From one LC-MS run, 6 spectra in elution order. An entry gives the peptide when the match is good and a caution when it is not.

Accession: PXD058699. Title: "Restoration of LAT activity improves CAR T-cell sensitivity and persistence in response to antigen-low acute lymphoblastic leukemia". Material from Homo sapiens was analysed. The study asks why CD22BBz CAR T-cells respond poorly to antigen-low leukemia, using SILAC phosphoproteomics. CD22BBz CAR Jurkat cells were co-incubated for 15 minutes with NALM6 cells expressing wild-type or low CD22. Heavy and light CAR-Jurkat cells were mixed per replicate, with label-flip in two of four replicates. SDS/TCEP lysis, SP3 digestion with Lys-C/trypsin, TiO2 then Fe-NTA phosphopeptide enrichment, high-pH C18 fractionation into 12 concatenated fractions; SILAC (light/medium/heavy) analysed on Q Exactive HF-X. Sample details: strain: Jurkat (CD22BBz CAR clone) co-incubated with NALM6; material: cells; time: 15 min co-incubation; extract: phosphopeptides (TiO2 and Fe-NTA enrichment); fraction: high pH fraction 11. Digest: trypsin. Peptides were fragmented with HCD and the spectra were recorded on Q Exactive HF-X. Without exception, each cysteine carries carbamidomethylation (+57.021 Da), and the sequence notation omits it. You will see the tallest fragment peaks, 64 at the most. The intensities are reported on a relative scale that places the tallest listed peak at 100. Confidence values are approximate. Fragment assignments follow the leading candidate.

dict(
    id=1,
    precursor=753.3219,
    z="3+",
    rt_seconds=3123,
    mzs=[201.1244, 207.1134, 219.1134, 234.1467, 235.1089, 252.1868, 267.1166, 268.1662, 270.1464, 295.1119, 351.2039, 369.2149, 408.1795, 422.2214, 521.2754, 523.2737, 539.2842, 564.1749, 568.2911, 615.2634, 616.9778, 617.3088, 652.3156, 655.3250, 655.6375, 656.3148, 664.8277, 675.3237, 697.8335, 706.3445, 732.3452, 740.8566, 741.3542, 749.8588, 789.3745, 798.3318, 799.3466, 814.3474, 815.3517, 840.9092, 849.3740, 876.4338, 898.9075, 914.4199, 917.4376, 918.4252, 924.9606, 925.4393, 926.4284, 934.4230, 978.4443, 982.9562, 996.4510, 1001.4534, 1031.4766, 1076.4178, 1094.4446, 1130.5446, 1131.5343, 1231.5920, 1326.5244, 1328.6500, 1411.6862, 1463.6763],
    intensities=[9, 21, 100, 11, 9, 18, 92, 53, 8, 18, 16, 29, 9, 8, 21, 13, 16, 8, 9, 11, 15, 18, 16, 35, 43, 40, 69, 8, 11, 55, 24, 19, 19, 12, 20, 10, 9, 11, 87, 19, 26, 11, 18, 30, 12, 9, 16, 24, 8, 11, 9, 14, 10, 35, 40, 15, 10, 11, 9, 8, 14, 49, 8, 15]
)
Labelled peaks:
207.1134 a2
219.1134 y4-NH3^2
235.1089 b2
252.1868 y2
408.1795 y7^2
568.2911 y5
655.3250 y6
798.3318 y7-NH3
815.3517 y7
914.4199 y8
996.4510 b11-H3PO4
1001.4534 y9
1076.4178 b11-H2O
1094.4446 b11
1326.5244 b13-H2O
What it could be:
1. AYS(+79.97)PLHGGSGSYSVCSNSDTK(+4.03) (prob. 0.70)
2. AYSPLHGGS(+79.97)GSYSVCSNSDTK(+4.03) (prob. 0.20)
3. something unlisted (prob. 0.10)
Positional isomers that this scan does not fully resolve.
Organism: Homo sapiens

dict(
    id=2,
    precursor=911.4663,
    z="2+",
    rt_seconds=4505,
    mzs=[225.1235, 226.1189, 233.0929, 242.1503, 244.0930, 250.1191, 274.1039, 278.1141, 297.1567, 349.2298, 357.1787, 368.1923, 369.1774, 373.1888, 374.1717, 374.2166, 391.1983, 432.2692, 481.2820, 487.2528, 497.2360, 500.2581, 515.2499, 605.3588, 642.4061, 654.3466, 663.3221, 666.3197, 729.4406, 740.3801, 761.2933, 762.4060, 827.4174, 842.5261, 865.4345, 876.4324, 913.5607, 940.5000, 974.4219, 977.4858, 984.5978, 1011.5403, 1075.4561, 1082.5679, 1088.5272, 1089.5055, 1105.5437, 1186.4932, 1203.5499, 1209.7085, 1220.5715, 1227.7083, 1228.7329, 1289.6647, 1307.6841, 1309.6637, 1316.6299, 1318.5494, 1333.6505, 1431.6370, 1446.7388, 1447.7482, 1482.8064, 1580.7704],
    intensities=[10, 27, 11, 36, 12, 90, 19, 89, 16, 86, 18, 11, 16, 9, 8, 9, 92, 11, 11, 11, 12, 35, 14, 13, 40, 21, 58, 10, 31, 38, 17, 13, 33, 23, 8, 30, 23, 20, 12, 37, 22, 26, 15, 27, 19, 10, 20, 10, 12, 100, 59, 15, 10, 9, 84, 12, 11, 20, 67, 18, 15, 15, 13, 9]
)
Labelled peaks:
225.1235 b2-NH3
226.1189 internal PQ
242.1503 b2
244.0930 internal QD
274.1039 internal DGT
297.1567 internal PQA
349.2298 y3
357.1787 b3
368.1923 internal PQAA
432.2692 y4-H3PO4
481.2820 internal PQAAL
487.2528 a5
497.2360 b5-H2O
515.2499 b5
605.3588 y12-H3PO4^2
642.4061 y6-H3PO4
654.3466 y12^2
729.4406 y7-H3PO4
740.3801 y6
827.4174 y7
842.5261 y8-H3PO4
913.5607 y9-H3PO4
940.5000 y8
984.5978 y10-H3PO4
1011.5403 y9
1082.5679 b11
1209.7085 y12-H3PO4
1289.6647 y12-H2O
1307.6841 y12
1447.7482 y14-H2O
1482.8064 y15-H3PO4
1580.7704 y15
What it could be:
1. LQDGTPQAALSPLT(+79.97)PAR(+6.02) (prob. 0.99)
Intensity explained: 50%
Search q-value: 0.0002
Organism: Homo sapiens

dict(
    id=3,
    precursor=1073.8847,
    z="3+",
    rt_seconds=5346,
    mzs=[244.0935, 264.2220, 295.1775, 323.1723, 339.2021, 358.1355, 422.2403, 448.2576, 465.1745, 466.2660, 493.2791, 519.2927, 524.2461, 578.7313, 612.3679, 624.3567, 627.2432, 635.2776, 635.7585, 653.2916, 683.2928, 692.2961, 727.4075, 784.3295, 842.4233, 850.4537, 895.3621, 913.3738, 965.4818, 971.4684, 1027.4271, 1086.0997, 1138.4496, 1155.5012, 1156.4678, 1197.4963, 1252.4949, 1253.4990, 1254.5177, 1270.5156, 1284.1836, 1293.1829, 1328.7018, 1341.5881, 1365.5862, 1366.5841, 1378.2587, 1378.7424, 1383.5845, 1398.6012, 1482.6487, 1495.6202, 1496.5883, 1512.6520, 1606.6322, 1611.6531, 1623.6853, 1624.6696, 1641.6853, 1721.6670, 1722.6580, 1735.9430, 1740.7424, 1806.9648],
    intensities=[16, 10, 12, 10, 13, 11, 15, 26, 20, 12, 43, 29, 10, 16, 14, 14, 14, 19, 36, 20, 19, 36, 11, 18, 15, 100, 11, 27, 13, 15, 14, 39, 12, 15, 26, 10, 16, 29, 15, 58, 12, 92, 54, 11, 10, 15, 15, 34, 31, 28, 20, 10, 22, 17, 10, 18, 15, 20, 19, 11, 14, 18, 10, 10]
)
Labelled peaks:
465.1745 b4
466.2660 b5-H3PO4
624.3567 y5
635.2776 b6
850.4537 y7
965.4818 y8
1086.0997 y19^2
1284.1836 y23-H2O^2
1293.1829 y23^2
1328.7018 y24^2
What it could be:
1. TS(+79.97)PVVAPTSEPSSPLHTQLLK(+4.03)DPEPAFQR(+6.02) (prob. 0.75)
2. T(+79.97)SPVVAPTSEPSSPLHTQLLK(+4.03)DPEPAFQR(+6.02) (prob. 0.15)
Positional isomers that this scan does not fully resolve.
Organism: Homo sapiens

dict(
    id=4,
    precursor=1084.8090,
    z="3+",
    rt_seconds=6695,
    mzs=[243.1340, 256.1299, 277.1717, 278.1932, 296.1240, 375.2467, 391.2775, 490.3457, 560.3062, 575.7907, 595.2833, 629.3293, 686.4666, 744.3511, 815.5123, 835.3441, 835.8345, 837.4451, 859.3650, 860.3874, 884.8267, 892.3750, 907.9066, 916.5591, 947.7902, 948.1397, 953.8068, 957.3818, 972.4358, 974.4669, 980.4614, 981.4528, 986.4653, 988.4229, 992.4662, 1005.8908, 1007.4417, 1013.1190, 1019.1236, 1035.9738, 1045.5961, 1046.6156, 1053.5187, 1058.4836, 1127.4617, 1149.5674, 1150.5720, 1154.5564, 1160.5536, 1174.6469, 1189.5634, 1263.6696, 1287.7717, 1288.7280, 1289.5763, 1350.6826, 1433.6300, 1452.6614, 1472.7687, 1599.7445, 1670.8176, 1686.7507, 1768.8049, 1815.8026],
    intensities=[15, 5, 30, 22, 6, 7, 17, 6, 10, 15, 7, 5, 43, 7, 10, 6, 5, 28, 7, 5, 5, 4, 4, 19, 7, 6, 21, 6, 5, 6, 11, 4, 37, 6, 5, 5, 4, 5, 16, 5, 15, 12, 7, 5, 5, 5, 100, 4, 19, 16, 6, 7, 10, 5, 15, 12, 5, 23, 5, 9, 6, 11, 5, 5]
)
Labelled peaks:
256.1299 b3-H3PO4
575.7907 y10^2
837.4451 y7
1007.4417 b9
1053.5187 y9
1150.5720 y10
1263.6696 y11
1350.6826 y12
1433.6300 b13-H3PO4
What it could be:
1. ATT(+79.97)PQLTDVS(+79.97)EDLDQQSLPSEPEETLSR(+6.02) (prob. 0.45)
2. ATTPQLT(+79.97)DVS(+79.97)EDLDQQSLPSEPEETLSR(+6.02) (prob. 0.15)
3. AT(+79.97)TPQLTDVS(+79.97)EDLDQQSLPSEPEETLSR(+6.02) (prob. 0.10)
4. ATT(+79.97)PQLT(+79.97)DVSEDLDQQSLPSEPEETLSR(+6.02) (prob. 0.10)
5. something unlisted (prob. 0.20)
Positional isomers that this scan does not fully resolve.

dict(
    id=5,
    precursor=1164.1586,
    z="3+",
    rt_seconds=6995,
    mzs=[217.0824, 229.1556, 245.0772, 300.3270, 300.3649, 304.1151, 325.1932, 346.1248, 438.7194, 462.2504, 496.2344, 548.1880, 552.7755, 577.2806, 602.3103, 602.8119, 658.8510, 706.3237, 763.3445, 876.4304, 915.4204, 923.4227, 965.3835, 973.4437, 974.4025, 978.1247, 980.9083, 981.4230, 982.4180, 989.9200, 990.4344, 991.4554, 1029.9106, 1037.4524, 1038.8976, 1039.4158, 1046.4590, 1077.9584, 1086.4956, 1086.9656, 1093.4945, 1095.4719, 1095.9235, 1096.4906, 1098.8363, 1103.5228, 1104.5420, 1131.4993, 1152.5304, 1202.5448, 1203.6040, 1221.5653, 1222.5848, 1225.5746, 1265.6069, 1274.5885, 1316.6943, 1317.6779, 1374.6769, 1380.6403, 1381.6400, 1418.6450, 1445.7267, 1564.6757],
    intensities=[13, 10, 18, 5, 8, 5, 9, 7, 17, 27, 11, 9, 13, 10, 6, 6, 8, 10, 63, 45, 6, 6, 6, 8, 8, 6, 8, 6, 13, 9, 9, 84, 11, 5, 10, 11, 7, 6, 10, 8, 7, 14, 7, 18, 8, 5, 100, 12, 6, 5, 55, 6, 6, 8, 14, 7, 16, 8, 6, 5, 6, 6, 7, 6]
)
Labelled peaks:
217.0824 a2
245.0772 b2
304.1151 internal TDS
325.1932 y3
346.1248 b3
438.7194 y8^2
462.2504 y4
496.2344 y9^2
548.1880 b5
552.7755 y10^2
577.2806 y5
602.3103 y11^2
602.8119 y11^2 M+1
658.8510 y12^2
706.3237 y6
763.3445 y7
876.4304 y8
923.4227 y17-H3PO4^2
973.4437 y9-H2O
982.4180 b9
991.4554 y9
1038.8976 b19-H3PO4^2
1104.5420 y10
1131.4993 parent-H3PO4^3
1152.5304 b11
1203.6040 y11
1265.6069 b12
1274.5885 y23-H3PO4^2
1316.6943 y12
1380.6403 b13
1381.6400 b13 M+1
1445.7267 y13
1564.6757 b15-H3PO4
What it could be:
1. DETDSPTVHLGLDS(+79.97)DS(+79.97)ESELVIDLGEDHSGR(+6.02) (prob. 0.50)
2. DETDSPTVHLGLDS(+79.97)DSES(+79.97)ELVIDLGEDHSGR(+6.02) (prob. 0.30)
3. DETDSPTVHLGLDSDS(+79.97)ES(+79.97)ELVIDLGEDHSGR(+6.02) (prob. 0.20)
Positional isomers that this scan does not fully resolve.
Organism: Homo sapiens

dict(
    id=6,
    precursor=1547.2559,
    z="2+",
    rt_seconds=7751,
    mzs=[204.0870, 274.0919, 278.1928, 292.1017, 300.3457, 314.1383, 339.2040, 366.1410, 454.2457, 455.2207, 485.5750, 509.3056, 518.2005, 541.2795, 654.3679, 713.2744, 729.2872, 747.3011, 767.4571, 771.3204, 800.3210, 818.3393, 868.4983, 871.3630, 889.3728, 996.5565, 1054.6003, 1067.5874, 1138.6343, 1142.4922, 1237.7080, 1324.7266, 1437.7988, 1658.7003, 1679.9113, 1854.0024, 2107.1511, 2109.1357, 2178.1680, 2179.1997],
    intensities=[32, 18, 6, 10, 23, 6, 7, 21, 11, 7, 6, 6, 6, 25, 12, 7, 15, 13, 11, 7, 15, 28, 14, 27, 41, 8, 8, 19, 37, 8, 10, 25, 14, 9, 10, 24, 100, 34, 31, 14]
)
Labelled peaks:
454.2457 y4
518.2005 b5-H3PO4
541.2795 y5
654.3679 y6
747.3011 b8-H3PO4
767.4571 y7
818.3393 b9-H3PO4
868.4983 y8
889.3728 b10-H3PO4
996.5565 y9
1067.5874 y10
1138.6343 y11
1142.4922 b13-H3PO4
1237.7080 y12
1324.7266 y13
1437.7988 y14
1679.9113 y16
1854.0024 y18
2107.1511 y21
2178.1680 y22
What it could be:
1. S(+79.97)MSETGTAAAPGVSSELLSVAAQTLLSSDTK(+4.03) (prob. 0.55)
2. SMS(+79.97)ETGTAAAPGVSSELLSVAAQTLLSSDTK(+4.03) (prob. 0.20)
3. SMSETGT(+79.97)AAAPGVSSELLSVAAQTLLSSDTK(+4.03) (prob. 0.10)
4. SMSET(+79.97)GTAAAPGVSSELLSVAAQTLLSSDTK(+4.03) (prob. 0.10)
Positional isomers that this scan does not fully resolve.
Organism: Homo sapiens